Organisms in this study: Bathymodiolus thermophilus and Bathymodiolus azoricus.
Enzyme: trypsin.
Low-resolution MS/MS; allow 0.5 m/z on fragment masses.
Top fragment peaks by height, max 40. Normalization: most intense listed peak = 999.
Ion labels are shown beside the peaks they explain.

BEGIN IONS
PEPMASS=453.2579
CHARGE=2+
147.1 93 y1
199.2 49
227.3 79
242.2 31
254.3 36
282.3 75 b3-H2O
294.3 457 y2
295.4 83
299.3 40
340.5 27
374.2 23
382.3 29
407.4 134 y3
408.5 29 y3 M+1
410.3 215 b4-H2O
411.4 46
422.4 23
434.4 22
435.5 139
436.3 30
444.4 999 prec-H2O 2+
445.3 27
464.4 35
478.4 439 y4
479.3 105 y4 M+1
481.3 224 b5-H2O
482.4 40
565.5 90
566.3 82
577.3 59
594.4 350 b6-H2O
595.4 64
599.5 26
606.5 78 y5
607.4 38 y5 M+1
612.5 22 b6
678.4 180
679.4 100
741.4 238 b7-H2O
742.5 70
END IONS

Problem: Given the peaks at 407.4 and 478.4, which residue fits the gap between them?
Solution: The interval measures 71.0 and matches alanine (A), residue mass 71.0.

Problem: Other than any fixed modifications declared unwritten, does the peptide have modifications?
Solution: Negative.

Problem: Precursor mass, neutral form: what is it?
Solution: The calculation (m/z − 1.00728) × 2 returns 904.501 Da.

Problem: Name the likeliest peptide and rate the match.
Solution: EGLQAIFK
Chance of being right: 99%